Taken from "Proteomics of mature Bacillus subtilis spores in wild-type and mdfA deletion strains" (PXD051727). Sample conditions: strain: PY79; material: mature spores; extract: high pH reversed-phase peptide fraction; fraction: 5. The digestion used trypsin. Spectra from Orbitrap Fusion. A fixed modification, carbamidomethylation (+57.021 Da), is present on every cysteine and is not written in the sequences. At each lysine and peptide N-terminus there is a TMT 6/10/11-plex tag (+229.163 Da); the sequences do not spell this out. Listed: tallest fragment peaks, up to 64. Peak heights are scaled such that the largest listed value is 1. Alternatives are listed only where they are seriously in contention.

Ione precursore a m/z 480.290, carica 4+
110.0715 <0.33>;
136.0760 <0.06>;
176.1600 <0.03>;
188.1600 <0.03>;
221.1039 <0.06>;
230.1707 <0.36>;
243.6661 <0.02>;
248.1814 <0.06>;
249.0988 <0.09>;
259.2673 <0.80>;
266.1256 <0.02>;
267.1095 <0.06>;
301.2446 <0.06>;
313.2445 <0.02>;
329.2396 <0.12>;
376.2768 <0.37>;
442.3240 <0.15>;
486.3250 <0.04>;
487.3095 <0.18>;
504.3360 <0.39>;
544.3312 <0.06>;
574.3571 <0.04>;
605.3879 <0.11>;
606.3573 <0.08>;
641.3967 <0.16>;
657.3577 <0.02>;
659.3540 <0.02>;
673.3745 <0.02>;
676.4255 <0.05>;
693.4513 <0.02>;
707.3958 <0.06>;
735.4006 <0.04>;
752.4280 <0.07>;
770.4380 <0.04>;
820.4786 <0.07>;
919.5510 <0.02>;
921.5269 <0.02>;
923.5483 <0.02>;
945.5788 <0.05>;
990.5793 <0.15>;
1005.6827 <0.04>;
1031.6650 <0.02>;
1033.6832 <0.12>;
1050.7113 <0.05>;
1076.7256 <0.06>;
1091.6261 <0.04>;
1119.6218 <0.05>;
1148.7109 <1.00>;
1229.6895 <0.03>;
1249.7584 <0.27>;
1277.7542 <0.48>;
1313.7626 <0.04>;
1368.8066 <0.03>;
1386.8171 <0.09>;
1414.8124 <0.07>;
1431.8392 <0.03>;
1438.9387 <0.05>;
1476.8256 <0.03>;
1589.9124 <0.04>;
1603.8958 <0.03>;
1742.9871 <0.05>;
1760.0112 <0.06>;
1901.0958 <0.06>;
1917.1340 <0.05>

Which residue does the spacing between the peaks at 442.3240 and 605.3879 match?
The match is tyrosine (Y): gap 163.0639, residue mass 163.0633.

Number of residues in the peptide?
10 residues.

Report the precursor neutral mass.
1917.131 Da, the result of (m/z minus 1.00728) times 4.

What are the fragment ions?
376.2768 y1; 504.3360 y2; 641.3967 y3; 770.4380 y4; 1313.7626 y7; 1476.8256 y8; 1589.9124 y9; 329.2396 b1; 442.3240 b2; 605.3879 b3; 676.4255 b4; 1033.6832 b5; 1148.7109 b6; 1277.7542 b7; 1414.8124 b8; 486.3250 y2-H2O; 487.3095 y2-NH3; 752.4280 y4-H2O; 301.2446 a1; 1005.6827 a5; 1249.7584 a7; 1386.8171 a8; 249.0988 int. EH-H2O; 266.1256 int. HQ; 267.1095 int. EH; 544.3312 int. AKD; 673.3745 int. AKDE; 707.3958 int. YAKD; 110.0715 Imm-H; 136.0760 Imm-Y; 230.1707 tag ion

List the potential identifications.
VLYAKDEHQK (prob. 0.99)

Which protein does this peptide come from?
D-alanyl-D-alanine carboxypeptidase DacB (dacB, P35150), residues 46 to 55.

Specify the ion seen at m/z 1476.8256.
You are looking at y8 at m/z 1476.8256, which corresponds to the last 8 residues (YAKDEHQK), charge 1+.